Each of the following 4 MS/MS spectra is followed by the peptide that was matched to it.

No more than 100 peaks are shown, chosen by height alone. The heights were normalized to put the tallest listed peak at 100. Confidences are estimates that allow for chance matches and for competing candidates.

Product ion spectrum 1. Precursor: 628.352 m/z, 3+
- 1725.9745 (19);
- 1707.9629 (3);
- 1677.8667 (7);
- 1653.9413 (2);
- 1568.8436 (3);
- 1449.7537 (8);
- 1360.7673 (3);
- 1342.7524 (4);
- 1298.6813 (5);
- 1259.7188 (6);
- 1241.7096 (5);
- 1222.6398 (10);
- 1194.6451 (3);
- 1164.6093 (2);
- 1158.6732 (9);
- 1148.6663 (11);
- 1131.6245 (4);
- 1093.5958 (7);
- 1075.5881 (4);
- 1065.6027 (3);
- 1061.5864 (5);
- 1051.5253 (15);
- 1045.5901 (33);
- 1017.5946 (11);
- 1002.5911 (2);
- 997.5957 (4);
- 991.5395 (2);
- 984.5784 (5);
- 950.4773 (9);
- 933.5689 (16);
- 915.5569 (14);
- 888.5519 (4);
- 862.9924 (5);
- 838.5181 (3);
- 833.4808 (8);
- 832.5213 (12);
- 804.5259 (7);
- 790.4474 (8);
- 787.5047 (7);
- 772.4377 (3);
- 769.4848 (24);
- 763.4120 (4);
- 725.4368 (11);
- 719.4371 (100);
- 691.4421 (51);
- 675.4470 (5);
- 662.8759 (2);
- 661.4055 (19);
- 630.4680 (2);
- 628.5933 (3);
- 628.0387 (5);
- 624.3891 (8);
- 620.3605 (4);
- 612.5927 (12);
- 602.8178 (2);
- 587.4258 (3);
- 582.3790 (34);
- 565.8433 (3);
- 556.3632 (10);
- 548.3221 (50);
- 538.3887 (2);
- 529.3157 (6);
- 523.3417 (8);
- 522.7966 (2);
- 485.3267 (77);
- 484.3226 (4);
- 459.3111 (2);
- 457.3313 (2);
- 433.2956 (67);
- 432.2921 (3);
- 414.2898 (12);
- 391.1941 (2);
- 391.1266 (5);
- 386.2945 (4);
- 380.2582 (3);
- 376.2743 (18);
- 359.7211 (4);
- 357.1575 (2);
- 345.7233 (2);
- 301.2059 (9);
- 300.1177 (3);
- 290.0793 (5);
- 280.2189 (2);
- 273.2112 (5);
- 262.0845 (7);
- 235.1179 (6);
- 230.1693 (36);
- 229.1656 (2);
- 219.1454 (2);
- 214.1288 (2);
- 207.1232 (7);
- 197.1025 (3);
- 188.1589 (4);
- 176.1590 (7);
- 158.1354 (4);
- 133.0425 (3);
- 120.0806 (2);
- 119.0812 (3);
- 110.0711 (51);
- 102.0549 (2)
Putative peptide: [TMT6plex]-ALAPHITC[Carbamidomethyl]EIDGK[TMT6plex]
How sure: 0.99
Lower-ranked matches: nothing close
Bonds covered: 12 of 12 | Protein: ShKT domain-containing protein (NEMVEDRAFT_v1g198760, A7RLA1) | Species: Nematostella vectensis | Residues whose order the peaks leave open: none
Matched peaks: 376.2743 y1+, 433.2956 y2+, 548.3221 y3+, 661.4055 y4+, 790.4474 y5+, 950.4773 y6+, 1051.5253 y7+, 1164.6093 y8+, 301.2059 b1+, 414.2898 b2+, 485.3267 b3+, 582.3790 b4+, 719.4371 b5+, 832.5213 b6+, 933.5689 b7+, 1093.5958 b8+, 1222.6398 b9+, 772.4377 y5-H2O+, 915.5569 b7-H2O+, 1075.5881 b8-H2O+, 602.8178 b9-H2O++, 273.2112 a1+, 386.2945 a2+, 457.3313 a3+, 691.4421 a5+, 804.5259 a6+, 1065.6027 a8+, 1194.6451 a9+, 207.1232 internal PH-CO, 235.1179 internal PH, 262.0845 internal TC[Carbamidomethyl], 290.0793 internal C[Carbamidomethyl]E, 391.1266 internal TC[Carbamidomethyl]E, 102.0549 imm. E, 110.0711 imm. H, 133.0425 imm. C(cam), 230.1693 whole tag

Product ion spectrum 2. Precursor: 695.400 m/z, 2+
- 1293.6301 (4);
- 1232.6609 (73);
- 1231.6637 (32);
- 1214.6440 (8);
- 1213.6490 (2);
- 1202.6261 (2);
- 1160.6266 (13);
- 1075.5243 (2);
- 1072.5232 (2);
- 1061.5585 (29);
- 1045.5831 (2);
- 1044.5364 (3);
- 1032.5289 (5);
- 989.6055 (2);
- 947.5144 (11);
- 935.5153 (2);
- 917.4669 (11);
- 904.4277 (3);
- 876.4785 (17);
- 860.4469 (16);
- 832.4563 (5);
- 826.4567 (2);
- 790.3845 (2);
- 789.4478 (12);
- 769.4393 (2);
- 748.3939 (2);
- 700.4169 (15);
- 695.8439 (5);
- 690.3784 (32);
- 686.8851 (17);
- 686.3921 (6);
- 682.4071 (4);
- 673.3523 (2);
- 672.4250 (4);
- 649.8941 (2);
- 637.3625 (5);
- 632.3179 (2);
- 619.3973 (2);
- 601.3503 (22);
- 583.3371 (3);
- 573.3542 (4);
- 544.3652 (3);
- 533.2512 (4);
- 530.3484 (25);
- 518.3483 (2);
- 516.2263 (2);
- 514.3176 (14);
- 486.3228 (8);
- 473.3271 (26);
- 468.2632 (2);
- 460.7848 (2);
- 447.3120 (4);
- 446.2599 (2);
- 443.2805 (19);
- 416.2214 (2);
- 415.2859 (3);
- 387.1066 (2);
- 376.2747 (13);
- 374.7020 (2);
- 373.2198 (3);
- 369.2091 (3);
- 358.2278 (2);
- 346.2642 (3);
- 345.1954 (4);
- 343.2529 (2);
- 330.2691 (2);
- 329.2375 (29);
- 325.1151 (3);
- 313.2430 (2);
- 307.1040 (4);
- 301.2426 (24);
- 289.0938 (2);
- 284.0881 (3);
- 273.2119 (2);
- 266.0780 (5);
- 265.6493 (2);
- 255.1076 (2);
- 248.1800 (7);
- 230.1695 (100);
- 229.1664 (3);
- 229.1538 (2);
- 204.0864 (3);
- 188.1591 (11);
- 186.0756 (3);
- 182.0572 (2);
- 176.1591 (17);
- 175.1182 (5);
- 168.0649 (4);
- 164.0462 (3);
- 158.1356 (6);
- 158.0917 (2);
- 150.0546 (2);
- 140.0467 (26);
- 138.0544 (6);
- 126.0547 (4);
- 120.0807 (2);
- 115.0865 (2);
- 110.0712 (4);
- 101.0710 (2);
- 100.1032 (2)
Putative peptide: [TMT6plex]-VNASVC[Carbamidomethyl]GPK[TMT6plex]
How sure: 0.99
Lower-ranked matches: nothing close
Bonds covered: 8 of 8 | Protein: EGF-like domain-containing protein (NEMVEDRAFT_v1g216821, A7SSL3) | Species: Nematostella vectensis | Residues whose order the peaks leave open: none
Matched peaks: 376.2747 y1+, 473.3271 y2+, 530.3484 y3+, 690.3784 y4+, 789.4478 y5+, 876.4785 y6+, 947.5144 y7+, 1061.5585 y8+, 329.2375 b1+, 443.2805 b2+, 514.3176 b3+, 601.3503 b4+, 700.4169 b5+, 860.4469 b6+, 917.4669 b7+, 673.3523 y4-NH3+, 1044.5364 y8-NH3+, 583.3371 b4-H2O+, 682.4071 b5-H2O+, 301.2426 a1+, 415.2859 a2+, 486.3228 a3+, 573.3542 a4+, 672.4250 a5+, 832.4563 a6+, 686.3921 prec-H2O++, 686.8851 prec-NH3++, 230.1695 whole tag

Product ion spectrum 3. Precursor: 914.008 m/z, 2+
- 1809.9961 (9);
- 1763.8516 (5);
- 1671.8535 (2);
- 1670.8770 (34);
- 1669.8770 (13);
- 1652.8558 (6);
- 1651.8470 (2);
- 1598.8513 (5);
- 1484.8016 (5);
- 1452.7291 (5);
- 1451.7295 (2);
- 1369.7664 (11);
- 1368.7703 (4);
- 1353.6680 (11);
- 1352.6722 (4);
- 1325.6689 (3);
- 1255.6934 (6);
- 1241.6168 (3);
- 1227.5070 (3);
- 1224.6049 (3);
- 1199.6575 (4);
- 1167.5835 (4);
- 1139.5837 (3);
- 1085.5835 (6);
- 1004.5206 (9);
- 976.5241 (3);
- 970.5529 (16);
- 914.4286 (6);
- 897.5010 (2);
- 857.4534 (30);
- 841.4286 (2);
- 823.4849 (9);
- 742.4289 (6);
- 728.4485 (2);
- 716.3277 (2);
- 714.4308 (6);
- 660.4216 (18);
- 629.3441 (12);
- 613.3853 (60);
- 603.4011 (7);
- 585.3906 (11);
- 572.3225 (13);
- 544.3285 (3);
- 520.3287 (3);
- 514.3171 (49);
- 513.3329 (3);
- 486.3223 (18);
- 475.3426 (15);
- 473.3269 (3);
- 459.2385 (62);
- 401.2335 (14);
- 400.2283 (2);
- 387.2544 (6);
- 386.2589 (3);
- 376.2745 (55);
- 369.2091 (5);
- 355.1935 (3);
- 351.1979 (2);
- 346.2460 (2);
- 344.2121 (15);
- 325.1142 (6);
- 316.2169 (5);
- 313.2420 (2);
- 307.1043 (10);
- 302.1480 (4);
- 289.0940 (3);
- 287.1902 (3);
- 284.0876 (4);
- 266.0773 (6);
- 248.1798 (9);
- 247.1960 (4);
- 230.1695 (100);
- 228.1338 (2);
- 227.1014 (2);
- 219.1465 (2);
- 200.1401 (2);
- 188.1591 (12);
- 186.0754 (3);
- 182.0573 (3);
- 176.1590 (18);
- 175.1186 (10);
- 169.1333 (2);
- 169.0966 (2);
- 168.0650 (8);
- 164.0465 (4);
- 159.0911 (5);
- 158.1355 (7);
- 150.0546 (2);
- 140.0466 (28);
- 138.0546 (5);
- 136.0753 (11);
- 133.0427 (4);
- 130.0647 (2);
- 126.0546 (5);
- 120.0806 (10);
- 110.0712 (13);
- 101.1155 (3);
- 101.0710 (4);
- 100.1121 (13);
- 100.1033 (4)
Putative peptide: [TMT6plex]-NDLGLDFYGQVK[TMT6plex]
How sure: 0.99
Lower-ranked matches: nothing close
Bonds covered: 11 of 11 | Protein: C2H2-type domain-containing protein (NEMVEDRAFT_v1g80021, A7RG08) | Species: Nematostella vectensis | Residues whose order the peaks leave open: none
Matched peaks: 376.2745 y1+, 475.3426 y2+, 603.4011 y3+, 660.4216 y4+, 823.4849 y5+, 970.5529 y6+, 1085.5835 y7+, 1255.6934 y9+, 1368.7703 y10+, 344.2121 b1+, 459.2385 b2+, 572.3225 b3+, 629.3441 b4+, 742.4289 b5+, 857.4534 b6+, 1004.5206 b7+, 1167.5835 b8+, 1224.6049 b9+, 1352.6722 b10+, 1451.7295 b11+, 585.3906 y3-H2O+, 316.2169 a1+, 544.3285 a3+, 714.4308 a5+, 976.5241 a7+, 1139.5837 a8+, 101.0710 imm. Q, 120.0806 imm. F, 136.0753 imm. Y, 230.1695 whole tag

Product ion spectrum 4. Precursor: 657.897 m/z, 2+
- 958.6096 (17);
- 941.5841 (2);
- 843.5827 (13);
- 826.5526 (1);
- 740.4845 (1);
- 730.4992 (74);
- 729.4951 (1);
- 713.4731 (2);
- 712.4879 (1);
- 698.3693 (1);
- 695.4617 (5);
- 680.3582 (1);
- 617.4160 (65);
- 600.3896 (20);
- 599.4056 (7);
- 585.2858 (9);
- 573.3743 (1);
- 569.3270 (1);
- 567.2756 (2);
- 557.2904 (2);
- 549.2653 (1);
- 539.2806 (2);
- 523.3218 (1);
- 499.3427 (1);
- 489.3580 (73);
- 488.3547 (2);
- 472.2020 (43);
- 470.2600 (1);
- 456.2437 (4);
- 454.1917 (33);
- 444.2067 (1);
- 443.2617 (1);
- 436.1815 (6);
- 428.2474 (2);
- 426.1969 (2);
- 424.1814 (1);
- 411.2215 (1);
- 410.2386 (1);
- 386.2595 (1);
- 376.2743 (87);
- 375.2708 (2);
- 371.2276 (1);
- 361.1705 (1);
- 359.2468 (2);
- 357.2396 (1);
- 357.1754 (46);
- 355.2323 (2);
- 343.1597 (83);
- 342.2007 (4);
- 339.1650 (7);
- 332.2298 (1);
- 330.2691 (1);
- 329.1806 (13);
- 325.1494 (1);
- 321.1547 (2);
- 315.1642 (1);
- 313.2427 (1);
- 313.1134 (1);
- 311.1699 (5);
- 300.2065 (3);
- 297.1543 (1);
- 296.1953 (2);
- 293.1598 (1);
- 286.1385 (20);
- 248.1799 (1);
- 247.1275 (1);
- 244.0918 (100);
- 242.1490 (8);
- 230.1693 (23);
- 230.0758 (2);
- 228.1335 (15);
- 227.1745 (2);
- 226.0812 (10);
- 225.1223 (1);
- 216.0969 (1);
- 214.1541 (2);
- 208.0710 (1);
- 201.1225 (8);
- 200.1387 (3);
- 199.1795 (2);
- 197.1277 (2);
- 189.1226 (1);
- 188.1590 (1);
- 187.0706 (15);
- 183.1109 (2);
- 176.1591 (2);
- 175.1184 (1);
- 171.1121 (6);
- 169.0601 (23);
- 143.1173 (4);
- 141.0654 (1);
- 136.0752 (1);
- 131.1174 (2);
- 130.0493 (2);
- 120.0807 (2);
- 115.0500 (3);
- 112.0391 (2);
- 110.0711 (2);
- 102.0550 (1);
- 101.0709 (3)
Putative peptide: [Acetyl]-SGGLDILQLK[TMT6plex]
How sure: 0.99
Lower-ranked matches: nothing close
Bonds covered: 8 of 9 | Protein: Small ribosomal subunit protein uS2 (v1g198553, A7RKS5) | Species: Nematostella vectensis | Residues whose order the peaks leave open: S1-G2
Matched peaks: 376.2743 y1+, 489.3580 y2+, 617.4160 y3+, 730.4992 y4+, 843.5827 y5+, 958.6096 y6+, 187.0706 b2+, 244.0918 b3+, 357.1754 b4+, 472.2020 b5+, 585.2858 b6+, 698.3693 b7+, 359.2468 y1-NH3+, 599.4056 y3-H2O+, 600.3896 y3-NH3+, 712.4879 y4-H2O+, 713.4731 y4-NH3+, 826.5526 y5-NH3+, 941.5841 y6-NH3+, 169.0601 b2-H2O+, 226.0812 b3-H2O+, 339.1650 b4-H2O+, 454.1917 b5-H2O+, 567.2756 b6-H2O+, 680.3582 b7-H2O+, 102.0550 a1+, 216.0969 a3+, 329.1806 a4+, 444.2067 a5+, 557.2904 a6+, 115.0500 internal GG, 143.1173 internal GL-CO, 171.1121 internal GL, 199.1795 internal IL-CO, 214.1541 internal LQ-CO, 227.1745 internal IL, 228.1335 internal GGL, 242.1490 internal LQ, 286.1385 internal GLD, 342.2007 internal LDI, 343.1597 internal GGLD, 355.2323 internal ILQ, 470.2600 internal DILQ, 101.0709 imm. Q, 230.1693 whole tag

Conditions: This one is from Nematostella vectensis. The peptides come from proteins digested with trypsin. Data acquired on Q Exactive.